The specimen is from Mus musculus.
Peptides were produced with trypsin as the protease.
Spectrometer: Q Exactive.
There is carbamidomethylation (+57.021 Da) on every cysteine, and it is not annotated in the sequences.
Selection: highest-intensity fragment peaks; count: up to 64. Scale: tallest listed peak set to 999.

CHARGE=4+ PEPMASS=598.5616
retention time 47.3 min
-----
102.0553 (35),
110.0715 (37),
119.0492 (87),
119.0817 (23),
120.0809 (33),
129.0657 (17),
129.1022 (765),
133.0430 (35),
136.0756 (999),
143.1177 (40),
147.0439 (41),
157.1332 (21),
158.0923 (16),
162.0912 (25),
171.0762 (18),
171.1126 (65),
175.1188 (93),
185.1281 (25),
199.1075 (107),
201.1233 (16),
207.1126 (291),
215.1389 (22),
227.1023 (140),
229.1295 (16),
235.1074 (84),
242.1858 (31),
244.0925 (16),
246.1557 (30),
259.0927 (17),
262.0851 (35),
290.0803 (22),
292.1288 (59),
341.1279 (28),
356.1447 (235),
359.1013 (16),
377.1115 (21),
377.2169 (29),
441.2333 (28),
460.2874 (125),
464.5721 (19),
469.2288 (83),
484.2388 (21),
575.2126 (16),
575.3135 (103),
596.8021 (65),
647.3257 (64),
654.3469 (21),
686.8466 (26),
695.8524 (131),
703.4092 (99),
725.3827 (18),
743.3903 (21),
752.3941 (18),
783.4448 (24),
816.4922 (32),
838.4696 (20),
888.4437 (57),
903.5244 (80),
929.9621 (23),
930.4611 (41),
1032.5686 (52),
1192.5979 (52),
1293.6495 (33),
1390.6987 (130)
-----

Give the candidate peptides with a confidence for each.
YAGLKPEELPTCESLKDTIAR
Confidence: confident, 99%
Could also be: none

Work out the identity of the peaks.
imm. E (102.0553), int AG (129.0657), imm. C(cam) (133.0430), imm. Y (136.0756), int GL-CO (143.1177), int IA-CO (157.1332), y1-NH3 (158.0923), int GL (171.1126), y1 (175.1188), int IA (185.1281), int PT (199.1075), int SL (201.1233), a2 (207.1126), int TI (215.1389), int PE (227.1023), y2-NH3 (229.1295), b2 (235.1074), int LK (242.1858), y2 (246.1557), int EE (259.0927), int TC (262.0851), int CE (290.0803), b3 (292.1288), int PEE (356.1447), int CES-H2O (359.1013), int CES (377.1115), int ELPT (441.2333), y4 (460.2874), int PEEL (469.2288), int KPEE (484.2388), int PTCES (575.2126), y5 (575.3135), y10++ (596.8021), y11++ (647.3257), y12-H2O++ (686.8466), y12++ (695.8524), y6 (703.4092), y20+++ (743.3903), y13++ (752.3941), y7 (816.4922), b8 (888.4437), y8 (903.5244), y16++ (929.9621), y16++ iso1 (930.4611), y9 (1032.5686), y10 (1192.5979), y11 (1293.6495), y12 (1390.6987)

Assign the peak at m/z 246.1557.
Identity of m/z 246.1557: y2 - the last 2 residues (AR), charge 1+.